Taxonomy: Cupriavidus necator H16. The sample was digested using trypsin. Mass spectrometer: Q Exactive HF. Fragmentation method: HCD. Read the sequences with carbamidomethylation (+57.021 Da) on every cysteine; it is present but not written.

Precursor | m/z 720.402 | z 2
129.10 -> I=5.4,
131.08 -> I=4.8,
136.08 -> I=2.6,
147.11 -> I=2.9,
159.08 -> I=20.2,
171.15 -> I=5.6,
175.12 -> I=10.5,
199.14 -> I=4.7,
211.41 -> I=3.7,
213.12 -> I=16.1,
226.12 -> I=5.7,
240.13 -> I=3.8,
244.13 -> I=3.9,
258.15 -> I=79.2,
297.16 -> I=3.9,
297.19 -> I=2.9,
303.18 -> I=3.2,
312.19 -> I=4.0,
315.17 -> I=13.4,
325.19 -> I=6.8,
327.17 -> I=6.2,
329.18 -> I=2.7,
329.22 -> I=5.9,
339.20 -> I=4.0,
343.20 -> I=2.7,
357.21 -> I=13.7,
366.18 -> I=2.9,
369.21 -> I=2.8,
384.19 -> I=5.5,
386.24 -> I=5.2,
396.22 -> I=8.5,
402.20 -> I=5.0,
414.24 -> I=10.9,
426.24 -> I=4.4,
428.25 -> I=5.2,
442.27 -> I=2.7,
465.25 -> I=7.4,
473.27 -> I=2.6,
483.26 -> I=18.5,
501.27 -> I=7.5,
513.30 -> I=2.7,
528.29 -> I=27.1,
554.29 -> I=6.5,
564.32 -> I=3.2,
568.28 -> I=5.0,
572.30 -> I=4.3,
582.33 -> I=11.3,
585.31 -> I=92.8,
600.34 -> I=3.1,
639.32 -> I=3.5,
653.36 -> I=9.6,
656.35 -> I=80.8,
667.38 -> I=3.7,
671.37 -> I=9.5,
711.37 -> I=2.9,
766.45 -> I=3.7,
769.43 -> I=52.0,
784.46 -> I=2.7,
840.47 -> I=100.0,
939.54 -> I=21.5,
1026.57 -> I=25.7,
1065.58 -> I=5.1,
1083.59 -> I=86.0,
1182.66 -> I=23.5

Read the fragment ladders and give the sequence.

The 2+ precursor ion, m/z 720.402, has neutral mass 1438.789 Da.

y series read C-terminus first; origin at water plus a proton (19.018):
y1 175.12: +156.10 = R
y2 303.18: +128.06 = Q
y4 528.29: +225.11 = a gap that fits P + Q (order open)
y5 585.31: +57.02 = G
y6 656.35: +71.04 = A
y7 769.43: +113.08 = L/I
y8 840.47: +71.04 = A
y9 939.54: +99.07 = V
y10 1026.57: +87.03 = S
y11 1083.59: +57.02 = G
y12 1182.66: +99.07 = V
From the last y ion to the intact peptide (MH+): 257.14 = a gap that fits E + K, or R + T (order open)

Series: b; read from: N-terminus; start: a proton (1.007):
b2 159.08: +158.07 = a gap that fits A + S, or G + T (order open)
b3 258.15: +99.07 = V
b4 357.21: +99.06 = V
b5 414.24: +57.03 = G
b6 501.27: +87.03 = S
b7 600.34: +99.07 = V
b8 671.37: +71.03 = A
b9 784.46: +113.09 = L/I

Result: {158.07}VVGSVALAG{225.11}QR, incomplete where a mass is shown. Mass does not tell L from I, so L stands for either.

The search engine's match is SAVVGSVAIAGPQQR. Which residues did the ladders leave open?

158.07 = SA (calculated 158.069)
225.11 = PQ (calculated 225.111)
The whole peptide comes to 1438.789 Da, against 1438.789 measured.

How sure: high
Peaks accounted for: a2 = 131.08, b2 = 159.08, int. VV-CO = 171.15, y1 = 175.12, int. VV = 199.14, int. PQ = 226.12, b3-H2O = 240.13, int. VGS = 244.13, b3 = 258.15, y2 = 303.18, int. GSVA = 315.17, a4 = 329.22, b4-H2O = 339.20, int. VVGS = 343.20, b4 = 357.21, a5 = 386.24, b5-H2O = 396.22, b5 = 414.24, a6 = 473.27, b6-H2O = 483.26, b6 = 501.27, y4 = 528.29, y5-NH3 = 568.28, b7-H2O = 582.33, y5 = 585.31, b7 = 600.34, y6-NH3 = 639.32, b8-H2O = 653.36, y6 = 656.35, b8 = 671.37, b9-H2O = 766.45, y7 = 769.43, b9 = 784.46, y8 = 840.47, y9 = 939.54, y10 = 1026.57, y11-H2O = 1065.58, y11 = 1083.59, y12 = 1182.66